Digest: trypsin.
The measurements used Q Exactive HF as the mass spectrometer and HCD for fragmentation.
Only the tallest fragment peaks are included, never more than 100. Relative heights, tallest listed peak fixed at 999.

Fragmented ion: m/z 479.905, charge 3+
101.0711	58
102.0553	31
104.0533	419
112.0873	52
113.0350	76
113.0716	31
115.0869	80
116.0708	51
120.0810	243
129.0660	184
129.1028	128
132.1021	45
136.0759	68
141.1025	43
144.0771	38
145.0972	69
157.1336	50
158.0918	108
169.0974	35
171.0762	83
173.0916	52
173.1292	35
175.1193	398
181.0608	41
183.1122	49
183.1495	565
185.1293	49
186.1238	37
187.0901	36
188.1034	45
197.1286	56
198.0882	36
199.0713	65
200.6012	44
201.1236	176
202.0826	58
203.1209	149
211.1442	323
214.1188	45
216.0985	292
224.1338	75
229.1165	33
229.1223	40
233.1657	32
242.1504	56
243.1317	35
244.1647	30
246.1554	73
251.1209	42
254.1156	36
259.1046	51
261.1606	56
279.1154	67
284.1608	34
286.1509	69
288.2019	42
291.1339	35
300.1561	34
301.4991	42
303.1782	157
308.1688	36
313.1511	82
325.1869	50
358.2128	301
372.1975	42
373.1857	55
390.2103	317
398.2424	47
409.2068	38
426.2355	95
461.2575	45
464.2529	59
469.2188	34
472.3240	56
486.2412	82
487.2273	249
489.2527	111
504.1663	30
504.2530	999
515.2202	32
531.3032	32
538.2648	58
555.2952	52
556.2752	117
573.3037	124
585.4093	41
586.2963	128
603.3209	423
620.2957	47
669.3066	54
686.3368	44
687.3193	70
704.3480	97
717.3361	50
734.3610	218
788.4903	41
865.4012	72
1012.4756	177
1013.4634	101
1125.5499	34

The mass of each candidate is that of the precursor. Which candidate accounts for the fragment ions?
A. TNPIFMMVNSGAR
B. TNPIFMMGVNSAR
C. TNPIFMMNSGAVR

Candidate A: TNPIFMMVNSGAR.

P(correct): 99%
Explained peaks:
101.0711,int GA-CO
104.0533,imm. M
112.0873,imm. R-NH3
120.0810,imm. F
129.0660,int GA
158.0918,y1-NH3
175.1193,y1
183.1495,int PI-CO
186.1238,int VN-CO
188.1034,a2
198.0882,b2-H2O
199.0713,b2-NH3
202.0826,int NS
211.1442,int PI
214.1188,int VN
216.0985,b2
233.1657,int IF-CO
246.1554,y2
251.1209,int FM-CO
259.1046,int NSG
261.1606,int IF
279.1154,int FM
286.1509,y3-NH3
303.1782,y3
313.1511,b3
325.1869,int NPI
358.2128,int PIF
372.1975,y4-H2O
373.1857,y4-NH3
390.2103,y4
398.2424,a4
409.2068,b4-NH3
426.2355,b4
486.2412,y5-H2O
487.2273,y5-NH3
489.2527,int PIFM
504.2530,y5
555.2952,b5-H2O
556.2752,b5-NH3
573.3037,b5
586.2963,y6-NH3
603.3209,y6
620.2957,int PIFMM
686.3368,b6-H2O
687.3193,b6-NH3
704.3480,b6
717.3361,y7-NH3
734.3610,y7
865.4012,y8
1012.4756,y9
1125.5499,y10